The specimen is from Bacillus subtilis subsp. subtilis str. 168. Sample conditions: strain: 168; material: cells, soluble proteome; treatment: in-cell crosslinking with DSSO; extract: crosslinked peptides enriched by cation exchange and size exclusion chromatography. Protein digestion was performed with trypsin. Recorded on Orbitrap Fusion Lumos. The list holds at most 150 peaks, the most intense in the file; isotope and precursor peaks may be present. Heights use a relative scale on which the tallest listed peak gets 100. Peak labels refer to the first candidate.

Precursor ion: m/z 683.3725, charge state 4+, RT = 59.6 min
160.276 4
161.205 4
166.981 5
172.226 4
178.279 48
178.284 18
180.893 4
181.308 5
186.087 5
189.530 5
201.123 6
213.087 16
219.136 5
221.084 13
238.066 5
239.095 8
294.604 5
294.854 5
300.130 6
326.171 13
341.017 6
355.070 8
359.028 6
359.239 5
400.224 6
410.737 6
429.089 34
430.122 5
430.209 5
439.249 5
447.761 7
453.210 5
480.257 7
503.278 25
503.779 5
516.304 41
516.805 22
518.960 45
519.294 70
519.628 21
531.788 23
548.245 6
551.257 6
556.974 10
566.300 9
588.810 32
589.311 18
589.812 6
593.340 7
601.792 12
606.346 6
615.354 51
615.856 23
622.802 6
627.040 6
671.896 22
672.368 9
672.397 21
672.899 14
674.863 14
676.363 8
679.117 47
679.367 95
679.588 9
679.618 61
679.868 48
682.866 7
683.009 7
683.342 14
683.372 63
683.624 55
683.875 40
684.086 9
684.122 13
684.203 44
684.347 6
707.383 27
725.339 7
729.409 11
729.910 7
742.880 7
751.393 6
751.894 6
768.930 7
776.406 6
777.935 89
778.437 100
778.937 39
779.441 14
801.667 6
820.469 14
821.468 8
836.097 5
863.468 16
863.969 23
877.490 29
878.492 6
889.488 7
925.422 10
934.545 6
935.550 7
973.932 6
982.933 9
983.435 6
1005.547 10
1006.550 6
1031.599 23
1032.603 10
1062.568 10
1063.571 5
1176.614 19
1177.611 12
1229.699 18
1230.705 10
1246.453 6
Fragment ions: GQ internal (186.09), PD internal (213.09), QGN internal (300.13), PDL internal (326.17), y3 (359.24), b8^2+ (410.74), b9^2+ (439.25), b5 (480.26), b10^2+ (503.28), b10^2+ M+1 (503.78), y9^2+ (516.30), y9^2+ M+1 (516.81), y14^3+ (518.96), y14^3+ M+1 (519.29), y14^3+ M+2 (519.63), b11^2+ (531.79), y15^3+ (556.97), b12^2+ (588.81), b12^2+ M+1 (589.31), b12^2+ M+2 (589.81), b6 (593.34), y11-H2O^2+ (606.35), y11^2+ (615.35), y11^2+ M+1 (615.86), y12^2+ (671.90), y12^2+ M+1 (672.40), y12^2+ M+2 (672.90), prec-NH3^4+ (679.12), prec-NH3^4+ M+1 (679.37), prec-NH3^4+ M+2 (679.62), prec-NH3^4+ M+3 (679.87), prec^4+ (683.37), prec^4+ M+1 (683.62), prec^4+ M+2 (683.88), prec^4+ M+3 (684.12), b7 (707.38), y13^2+ (729.41), y13^2+ M+1 (729.91), b15-NH3^2+ (742.88), b15^2+ (751.39), b15^2+ M+1 (751.89), y14-H2O^2+ (768.93), y14^2+ (777.94), y14^2+ M+1 (778.44), y14^2+ M+2 (778.94), y14^2+ M+3 (779.44), b8 (820.47), b8 M+1 (821.47), y16^2+ (863.47), y16^2+ M+1 (863.97), b9 (877.49), b9 M+1 (878.49), y8 (934.55), y8 M+1 (935.55), b10 (1005.55), b10 M+1 (1006.55), y9 (1031.60), y9 M+1 (1032.60), b11 (1062.57), b11 M+1 (1063.57), b12 (1176.61), b12 M+1 (1177.61), y11 (1229.70), y11 M+1 (1230.71)
Hits:
  TGAHIINLGQGNPDLPTPPHIVEALR (prob. 99%)
Elemental formula: C121H196N36O36; Calculated mass: 2729.4613 Da; Intensity explained: 76%; Bond coverage: 14 of 25; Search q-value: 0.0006; Precursor neutral mass: 2729.461 Da